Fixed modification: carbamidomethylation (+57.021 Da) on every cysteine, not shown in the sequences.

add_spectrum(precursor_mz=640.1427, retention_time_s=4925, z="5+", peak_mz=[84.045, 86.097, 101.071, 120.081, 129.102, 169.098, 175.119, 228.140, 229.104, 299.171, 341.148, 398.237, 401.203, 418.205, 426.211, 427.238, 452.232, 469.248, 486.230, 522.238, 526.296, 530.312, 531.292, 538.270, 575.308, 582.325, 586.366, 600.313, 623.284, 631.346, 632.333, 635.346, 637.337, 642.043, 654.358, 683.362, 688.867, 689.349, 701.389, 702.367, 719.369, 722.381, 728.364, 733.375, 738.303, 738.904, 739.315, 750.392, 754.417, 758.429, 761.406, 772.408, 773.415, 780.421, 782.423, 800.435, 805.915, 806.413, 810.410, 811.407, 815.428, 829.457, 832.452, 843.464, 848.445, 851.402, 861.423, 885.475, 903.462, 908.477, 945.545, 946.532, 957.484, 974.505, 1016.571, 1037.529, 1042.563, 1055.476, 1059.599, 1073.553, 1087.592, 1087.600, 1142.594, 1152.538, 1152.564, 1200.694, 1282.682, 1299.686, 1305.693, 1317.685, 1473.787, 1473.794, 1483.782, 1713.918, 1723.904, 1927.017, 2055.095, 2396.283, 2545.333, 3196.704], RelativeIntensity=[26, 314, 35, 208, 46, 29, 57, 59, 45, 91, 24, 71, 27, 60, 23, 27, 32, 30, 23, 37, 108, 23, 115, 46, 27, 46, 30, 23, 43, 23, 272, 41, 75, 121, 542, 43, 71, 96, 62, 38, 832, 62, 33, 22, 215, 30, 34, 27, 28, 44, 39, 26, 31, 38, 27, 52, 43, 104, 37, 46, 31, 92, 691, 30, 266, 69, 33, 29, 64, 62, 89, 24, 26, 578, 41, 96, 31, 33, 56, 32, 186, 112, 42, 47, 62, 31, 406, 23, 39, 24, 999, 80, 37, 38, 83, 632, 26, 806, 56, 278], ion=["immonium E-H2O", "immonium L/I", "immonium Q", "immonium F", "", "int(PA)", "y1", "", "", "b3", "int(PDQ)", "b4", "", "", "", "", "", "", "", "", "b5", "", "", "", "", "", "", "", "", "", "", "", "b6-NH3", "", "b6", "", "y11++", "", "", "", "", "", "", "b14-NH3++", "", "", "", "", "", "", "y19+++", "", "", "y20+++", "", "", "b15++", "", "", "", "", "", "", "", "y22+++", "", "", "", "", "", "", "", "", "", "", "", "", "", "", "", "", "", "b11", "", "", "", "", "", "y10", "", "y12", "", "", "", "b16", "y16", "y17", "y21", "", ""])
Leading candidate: VQAVQQFGGNIKPDQLPAELFEEQAKRR, 0.99
Modified residues: none; Theoretical neutral mass: 3195.6789 Da; Error: -0.6 ppm; Matched intensity: 42%; Bonds covered: 14 of 27; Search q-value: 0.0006; Protein match: Trigger factor (tig, Q3K9W8); Location: 316-343; Organism: Pseudomonas fluorescens; Neutral mass: 3195.677 Da; Order taken from the database: V1-A3, N10-I11, P13-Q15, E19-R27

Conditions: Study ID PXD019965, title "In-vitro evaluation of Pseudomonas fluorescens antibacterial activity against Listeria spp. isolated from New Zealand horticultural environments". Material from Pseudomonas fluorescens was analysed. Conditions of this sample: material: cells; medium: BHI broth; time: 24 h growth; extract: whole-cell lysate, tryptic digest. Digestion protease: trypsin. Acquired on TripleTOF 6600.